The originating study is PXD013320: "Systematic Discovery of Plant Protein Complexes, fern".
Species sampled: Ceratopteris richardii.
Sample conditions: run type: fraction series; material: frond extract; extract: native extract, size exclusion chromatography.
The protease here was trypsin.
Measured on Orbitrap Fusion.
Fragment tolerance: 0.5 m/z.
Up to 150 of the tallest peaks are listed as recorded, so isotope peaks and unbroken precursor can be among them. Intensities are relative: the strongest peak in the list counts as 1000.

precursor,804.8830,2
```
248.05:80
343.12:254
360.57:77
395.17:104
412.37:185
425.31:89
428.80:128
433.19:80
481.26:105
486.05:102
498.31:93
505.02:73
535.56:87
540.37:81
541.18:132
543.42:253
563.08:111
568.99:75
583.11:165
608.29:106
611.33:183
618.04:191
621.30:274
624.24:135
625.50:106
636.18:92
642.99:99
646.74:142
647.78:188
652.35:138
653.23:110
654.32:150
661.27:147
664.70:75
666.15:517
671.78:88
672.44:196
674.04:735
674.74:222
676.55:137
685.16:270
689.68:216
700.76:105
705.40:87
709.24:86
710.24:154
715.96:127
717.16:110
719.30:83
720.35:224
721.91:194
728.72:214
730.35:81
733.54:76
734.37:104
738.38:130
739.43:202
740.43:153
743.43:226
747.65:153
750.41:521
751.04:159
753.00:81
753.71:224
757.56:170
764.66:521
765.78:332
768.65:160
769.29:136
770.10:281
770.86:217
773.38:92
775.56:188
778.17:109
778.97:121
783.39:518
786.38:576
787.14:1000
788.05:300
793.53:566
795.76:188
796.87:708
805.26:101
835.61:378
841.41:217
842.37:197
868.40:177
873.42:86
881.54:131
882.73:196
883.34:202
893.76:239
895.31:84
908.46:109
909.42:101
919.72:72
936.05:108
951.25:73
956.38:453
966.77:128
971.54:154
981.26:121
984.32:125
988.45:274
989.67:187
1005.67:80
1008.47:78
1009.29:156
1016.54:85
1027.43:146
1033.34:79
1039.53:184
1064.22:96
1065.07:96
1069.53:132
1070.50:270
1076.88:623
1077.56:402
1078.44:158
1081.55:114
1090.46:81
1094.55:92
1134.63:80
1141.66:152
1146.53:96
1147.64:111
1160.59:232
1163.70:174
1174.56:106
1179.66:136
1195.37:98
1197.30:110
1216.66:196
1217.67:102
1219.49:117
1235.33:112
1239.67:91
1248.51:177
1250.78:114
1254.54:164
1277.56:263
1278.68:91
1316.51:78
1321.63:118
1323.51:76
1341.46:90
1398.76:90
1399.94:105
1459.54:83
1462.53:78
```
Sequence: SSFAFLDGYDYPVK
Reliability: good, 90%
Elemental formula: C77H105N15O23
Monoisotopic mass: 1607.7508 Da
Backbone bonds with an ion: 7 of 13
Precursor neutral mass: 1607.751 Da
Fragment matches:
* 343.12 = y3
* 621.30 = y5
* 841.41 = y7
* 956.38 = y8
* 1069.53 = y9
* 1216.66 = y10
* 540.37 = b5
* 988.45 = b9
* 1462.53 = b13
* 750.41 = b7-H2O
* 1248.51 = b11-H2O
* 795.76 = p-H2O^2+
* 1217.67 = y10 M+1